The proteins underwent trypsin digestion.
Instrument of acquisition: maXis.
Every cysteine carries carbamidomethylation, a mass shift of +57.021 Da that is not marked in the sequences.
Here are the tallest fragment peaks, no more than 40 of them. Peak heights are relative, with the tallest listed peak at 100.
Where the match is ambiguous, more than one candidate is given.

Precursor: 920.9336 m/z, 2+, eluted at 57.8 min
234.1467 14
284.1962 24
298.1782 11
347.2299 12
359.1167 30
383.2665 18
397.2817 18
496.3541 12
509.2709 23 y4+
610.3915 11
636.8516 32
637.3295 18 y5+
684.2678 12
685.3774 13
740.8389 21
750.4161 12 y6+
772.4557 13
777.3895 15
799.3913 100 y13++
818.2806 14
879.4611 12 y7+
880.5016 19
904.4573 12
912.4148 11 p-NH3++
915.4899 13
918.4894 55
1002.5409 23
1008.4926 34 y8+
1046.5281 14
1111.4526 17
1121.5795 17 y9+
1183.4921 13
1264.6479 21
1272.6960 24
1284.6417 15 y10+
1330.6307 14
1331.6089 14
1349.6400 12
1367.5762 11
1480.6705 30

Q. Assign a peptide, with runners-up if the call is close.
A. ENPESYLEELQAQYK - 99%

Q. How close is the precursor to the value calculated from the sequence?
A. The m/z calculates to 920.9336, so the error is 0.0 ppm.

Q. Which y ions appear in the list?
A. y4, y5, y6, y7, y8, y9, y10 and y13.